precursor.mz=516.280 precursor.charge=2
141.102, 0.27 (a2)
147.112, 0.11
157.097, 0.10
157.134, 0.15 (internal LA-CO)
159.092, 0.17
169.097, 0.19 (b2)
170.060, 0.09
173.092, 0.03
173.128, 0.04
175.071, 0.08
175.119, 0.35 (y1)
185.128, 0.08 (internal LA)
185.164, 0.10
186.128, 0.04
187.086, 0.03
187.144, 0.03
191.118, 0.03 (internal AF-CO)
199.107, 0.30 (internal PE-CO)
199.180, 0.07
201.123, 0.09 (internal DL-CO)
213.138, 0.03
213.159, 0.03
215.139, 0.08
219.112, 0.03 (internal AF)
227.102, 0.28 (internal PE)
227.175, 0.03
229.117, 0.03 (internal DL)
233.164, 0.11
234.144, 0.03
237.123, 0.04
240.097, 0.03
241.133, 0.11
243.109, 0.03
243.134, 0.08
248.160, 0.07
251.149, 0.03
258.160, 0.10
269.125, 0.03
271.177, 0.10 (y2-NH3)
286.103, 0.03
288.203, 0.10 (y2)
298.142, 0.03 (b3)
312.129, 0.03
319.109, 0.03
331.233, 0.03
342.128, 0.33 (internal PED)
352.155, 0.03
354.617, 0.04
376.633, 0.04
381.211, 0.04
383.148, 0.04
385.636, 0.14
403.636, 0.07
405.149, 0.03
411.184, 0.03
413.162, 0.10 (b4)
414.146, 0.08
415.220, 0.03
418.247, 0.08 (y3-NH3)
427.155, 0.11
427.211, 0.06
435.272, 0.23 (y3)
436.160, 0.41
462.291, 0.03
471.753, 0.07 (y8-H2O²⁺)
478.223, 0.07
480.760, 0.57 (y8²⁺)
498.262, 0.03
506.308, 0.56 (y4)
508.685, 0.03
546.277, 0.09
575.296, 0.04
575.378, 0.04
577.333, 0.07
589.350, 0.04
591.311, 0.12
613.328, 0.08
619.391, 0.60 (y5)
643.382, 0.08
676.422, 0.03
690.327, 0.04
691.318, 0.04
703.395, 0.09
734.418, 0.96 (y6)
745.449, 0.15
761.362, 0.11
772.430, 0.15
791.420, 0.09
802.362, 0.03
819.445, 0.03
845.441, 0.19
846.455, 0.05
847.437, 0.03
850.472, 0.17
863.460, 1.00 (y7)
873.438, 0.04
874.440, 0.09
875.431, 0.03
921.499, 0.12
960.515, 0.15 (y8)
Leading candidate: APEDLAFLR
Match probability: 0.99
Calculated mass: 1030.5447 Da
Intensity explained: 56%
Bond coverage: 8 of 8
Protein: Mannosyl-oligosaccharide glucosidase (Mogs, O88941)
Taxon: Rattus norvegicus
Order not fixed by the main ion series: none

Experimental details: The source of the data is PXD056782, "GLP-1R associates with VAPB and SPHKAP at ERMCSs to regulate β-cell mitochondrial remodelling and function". The specimen is from Rattus norvegicus. Sample details: material: beta cell line (insulinoma cells); extract: anti-FLAG co-immunoprecipitate, on-bead tryptic digest. The digesting enzyme was trypsin. Which instrument and fragmentation? Q Exactive and HCD.